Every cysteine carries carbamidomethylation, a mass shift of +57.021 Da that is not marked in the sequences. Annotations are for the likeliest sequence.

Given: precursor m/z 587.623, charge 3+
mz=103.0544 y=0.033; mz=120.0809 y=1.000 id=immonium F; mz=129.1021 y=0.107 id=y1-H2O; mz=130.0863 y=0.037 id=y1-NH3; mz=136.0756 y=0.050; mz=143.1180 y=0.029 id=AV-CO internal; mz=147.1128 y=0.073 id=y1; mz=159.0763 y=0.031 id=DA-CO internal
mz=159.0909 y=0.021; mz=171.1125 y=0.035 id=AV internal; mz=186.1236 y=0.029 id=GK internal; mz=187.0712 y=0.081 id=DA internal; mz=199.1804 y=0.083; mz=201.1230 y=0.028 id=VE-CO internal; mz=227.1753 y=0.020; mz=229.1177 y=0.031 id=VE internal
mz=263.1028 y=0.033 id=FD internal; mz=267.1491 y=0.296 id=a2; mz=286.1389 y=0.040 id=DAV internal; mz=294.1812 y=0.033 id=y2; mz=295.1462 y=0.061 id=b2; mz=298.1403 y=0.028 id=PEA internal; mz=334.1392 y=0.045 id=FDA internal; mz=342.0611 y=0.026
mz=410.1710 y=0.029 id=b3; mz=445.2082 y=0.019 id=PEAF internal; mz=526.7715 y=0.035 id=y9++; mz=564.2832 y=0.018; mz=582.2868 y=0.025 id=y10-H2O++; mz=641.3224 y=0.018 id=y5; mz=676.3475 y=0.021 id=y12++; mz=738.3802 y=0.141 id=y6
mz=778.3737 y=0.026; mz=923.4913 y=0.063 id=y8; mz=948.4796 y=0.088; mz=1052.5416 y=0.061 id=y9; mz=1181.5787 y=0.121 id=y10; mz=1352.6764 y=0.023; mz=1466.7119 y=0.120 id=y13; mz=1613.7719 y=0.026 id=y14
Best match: FFDAVEEGKPEAFFK
Chance of being right: 0.99
Other candidates: none close
PTMs: none | Monoisotopic mass: 1759.8457 Da | Matched intensity: 87% | Source protein: Uncharacterized protein LOC751696 isoform 1 (zgc:153284, A0A8M1P0S2) | Protein positions: 105-119 | Organism: Danio rerio

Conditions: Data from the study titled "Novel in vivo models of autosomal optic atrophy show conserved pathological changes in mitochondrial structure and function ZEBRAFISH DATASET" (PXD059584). Sample from Danio rerio. The sample: material: larval heads. Digestion enzyme: trypsin. Instrument = Q Exactive. These are deconvoluted peaks, so an ion of higher charge, the precursor included, can appear at its 1+ m/z.